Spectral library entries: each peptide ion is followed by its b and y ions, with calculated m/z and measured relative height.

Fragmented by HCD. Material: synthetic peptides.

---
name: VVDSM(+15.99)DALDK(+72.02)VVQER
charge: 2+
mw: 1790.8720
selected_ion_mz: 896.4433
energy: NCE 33
mass_to_charge: [175.119, 199.144, 304.162, 314.171, 432.220, 531.289, 630.357, 830.473, 945.500, 1058.584, 1129.621, 1244.648]
rel_int: [87, 24, 32, 31, 53, 62, 45, 70, 100, 76, 75, 72]
label: ["y1", "b2", "y2", "b3", "y3", "y4", "y5", "y6", "y7", "y8", "y9", "y10"]

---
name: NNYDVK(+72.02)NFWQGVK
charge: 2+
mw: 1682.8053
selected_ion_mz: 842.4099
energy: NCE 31
mass_to_charge: [147.113, 229.093, 246.181, 303.203, 392.156, 431.261, 507.183, 606.252, 617.341, 627.283, 691.312, 728.367, 764.409, 806.368, 878.452, 920.411, 1067.479, 1078.568, 1292.663, 1455.727]
rel_int: [68, 100, 9, 24, 22, 19, 27, 9, 29, 6, 1, 7, 16, 5, 56, 2, 1, 32, 23, 16]
label: ["y1", "b2", "y2", "y3", "b3", "y4", "b4", "b5", "y5", "b9²⁺", "b10²⁺", "y11²⁺", "y6", "b6", "y7", "b7", "b8", "y8", "y10", "y11"]

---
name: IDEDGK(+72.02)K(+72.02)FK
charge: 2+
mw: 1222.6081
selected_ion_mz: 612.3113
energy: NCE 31
mass_to_charge: [147.113, 229.118, 294.181, 347.710, 358.161, 376.221, 433.735, 473.188, 494.297, 498.256, 539.259, 555.769, 694.413, 751.435, 866.462, 930.441, 995.504, 1077.510, 1110.531]
rel_int: [44, 81, 17, 1, 12, 3, 4, 1, 35, 8, 3, 3, 8, 54, 64, 1, 57, 1, 100]
label: ["y1", "b2", "y2", "y4²⁺", "b3", "y5²⁺", "y6²⁺", "b4", "y3", "y7²⁺", "b8²⁺", "y8²⁺", "y4", "y5", "y6", "b7", "y7", "b8", "y8"]

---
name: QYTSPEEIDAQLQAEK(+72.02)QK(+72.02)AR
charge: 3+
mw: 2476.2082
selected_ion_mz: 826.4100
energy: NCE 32
mass_to_charge: [175.119, 246.156, 287.669, 292.129, 393.177, 446.272, 480.209, 574.331, 672.367, 706.304, 774.447, 835.347, 886.463, 903.489, 948.431, 974.527, 1102.585, 1116.537, 1134.495, 1262.554, 1375.638, 1529.792]
rel_int: [100, 52, 1, 9, 16, 14, 3, 39, 3, 13, 19, 18, 9, 47, 22, 34, 35, 14, 4, 4, 3, 7]
label: ["y1", "y2", "y4²⁺", "b2", "b3", "y3", "b4", "y4", "y10²⁺", "b6", "y5", "b7", "y14²⁺", "y6", "b8", "y7", "y8", "b18²⁺", "b10", "b11", "b12", "y12"]

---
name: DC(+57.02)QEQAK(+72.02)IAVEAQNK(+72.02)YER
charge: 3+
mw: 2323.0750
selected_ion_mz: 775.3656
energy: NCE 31
mass_to_charge: [175.119, 304.162, 334.174, 404.123, 467.225, 490.743, 533.166, 555.265, 640.318, 661.225, 667.341, 672.809, 772.357, 781.384, 909.442, 960.987, 980.480, 1105.031, 1109.522, 1208.591, 1279.628, 1392.712, 1592.828, 1663.865]
rel_int: [85, 28, 1, 1, 45, 10, 1, 2, 11, 4, 44, 3, 2, 73, 38, 3, 70, 6, 100, 37, 47, 14, 3, 2]
label: ["y1", "y2", "y4²⁺", "b3", "y3", "y7²⁺", "b4", "y8²⁺", "y10²⁺", "b5", "y4", "b11²⁺", "b13²⁺", "y5", "y6", "y15²⁺", "y7", "y17²⁺", "y8", "y9", "y10", "y11", "y12", "y13"]

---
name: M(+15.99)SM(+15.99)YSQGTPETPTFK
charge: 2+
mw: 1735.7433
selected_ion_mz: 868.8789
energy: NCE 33
mass_to_charge: [147.113, 235.075, 294.181, 382.110, 395.229, 492.282, 545.173, 593.329, 632.205, 819.425, 920.472, 977.494, 1105.552, 1192.584, 1355.648]
rel_int: [20, 25, 20, 48, 8, 98, 5, 30, 4, 100, 12, 40, 11, 31, 19]
label: ["y1", "b2", "y2", "b3", "y3", "y4", "b4", "y5", "b5", "y7", "y8", "y9", "y10", "y11", "y12"]

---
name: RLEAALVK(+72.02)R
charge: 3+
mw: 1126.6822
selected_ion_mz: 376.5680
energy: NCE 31
mass_to_charge: [175.119, 237.655, 270.192, 329.716, 375.235, 399.235, 470.272, 474.303, 477.293, 541.309, 587.388, 654.393, 658.425, 729.462, 753.462]
rel_int: [32, 8, 2, 1, 44, 14, 45, 100, 1, 95, 35, 25, 2, 1, 1]
label: ["y1", "y3²⁺", "b2", "y5²⁺", "y2", "b3", "b4", "y3", "b8²⁺", "b5", "y4", "b6", "y5", "y6", "b7"]

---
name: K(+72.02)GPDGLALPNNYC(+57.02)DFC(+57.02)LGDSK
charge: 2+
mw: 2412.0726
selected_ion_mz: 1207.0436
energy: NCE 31
mass_to_charge: [147.113, 234.145, 258.145, 349.172, 355.198, 406.193, 470.225, 519.277, 527.246, 640.330, 711.367, 736.846, 824.451, 1035.547, 1149.590, 1312.653, 1378.540, 1492.583]
rel_int: [38, 57, 20, 17, 29, 27, 31, 23, 11, 61, 48, 2, 100, 11, 4, 25, 10, 3]
label: ["y1", "y2", "b2", "y3", "b3", "y4", "b4", "y5", "b5", "b6", "b7", "b13²⁺", "b8", "b10", "b11", "b12", "y11", "y12"]

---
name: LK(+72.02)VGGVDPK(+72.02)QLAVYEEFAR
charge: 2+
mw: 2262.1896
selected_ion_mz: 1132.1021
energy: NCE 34
mass_to_charge: [175.119, 246.156, 314.207, 393.224, 413.276, 522.267, 527.319, 651.310, 761.899, 814.373, 913.441, 984.479, 1097.563, 1225.621, 1425.737, 1522.790, 1637.817, 1793.907, 1850.928, 1949.997]
rel_int: [20, 4, 52, 11, 12, 10, 5, 6, 5, 21, 14, 21, 20, 17, 6, 100, 14, 4, 14, 8]
label: ["y1", "y2", "b2", "y3", "b3", "y4", "b5", "y5", "y12²⁺", "y6", "y7", "y8", "y9", "y10", "y11", "y12", "y13", "y15", "y16", "y17"]

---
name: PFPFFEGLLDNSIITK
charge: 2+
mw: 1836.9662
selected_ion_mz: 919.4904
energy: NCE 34
mass_to_charge: [147.113, 245.128, 248.160, 342.181, 361.245, 561.361, 675.404, 790.430, 903.515, 1016.599, 1073.620, 1202.663]
rel_int: [47, 100, 25, 6, 25, 10, 17, 18, 13, 8, 20, 15]
label: ["y1", "b2", "y2", "b3", "y3", "y5", "y6", "y7", "y8", "y9", "y10", "y11"]

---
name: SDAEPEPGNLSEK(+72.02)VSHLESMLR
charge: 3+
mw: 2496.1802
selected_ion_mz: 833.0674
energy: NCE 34
mass_to_charge: [175.119, 203.066, 274.103, 288.203, 403.146, 506.276, 635.318, 636.342, 744.380, 748.402, 800.922, 857.943, 885.461, 886.454, 934.980, 972.493, 999.502, 1048.028, 1071.562, 1271.678, 1400.720, 1487.752, 1771.901]
rel_int: [38, 50, 51, 7, 11, 11, 13, 4, 16, 17, 4, 6, 14, 21, 100, 41, 5, 18, 24, 12, 13, 29, 5]
label: ["y1", "b2", "b3", "y2", "b4", "y4", "y5", "y10²⁺", "y12²⁺", "y6", "y13²⁺", "y14²⁺", "y7", "y15²⁺", "y16²⁺", "y8", "y17²⁺", "y18²⁺", "y9", "y10", "y11", "y12", "y15"]

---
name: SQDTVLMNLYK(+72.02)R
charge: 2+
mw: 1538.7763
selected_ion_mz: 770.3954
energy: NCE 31
mass_to_charge: [175.119, 216.098, 331.125, 375.235, 432.173, 531.241, 538.298, 651.382, 683.340, 765.425, 889.408, 896.466, 1002.492, 1009.550, 1108.618, 1209.666, 1324.693, 1365.672, 1452.752]
rel_int: [66, 54, 26, 38, 30, 1, 25, 5, 1, 27, 1, 47, 3, 100, 33, 16, 33, 2, 2]
label: ["y1", "b2", "b3", "y2", "b4", "b5", "y3", "y4", "b11²⁺", "y5", "b8", "y6", "b9", "y7", "y8", "y9", "y10", "b11", "y11"]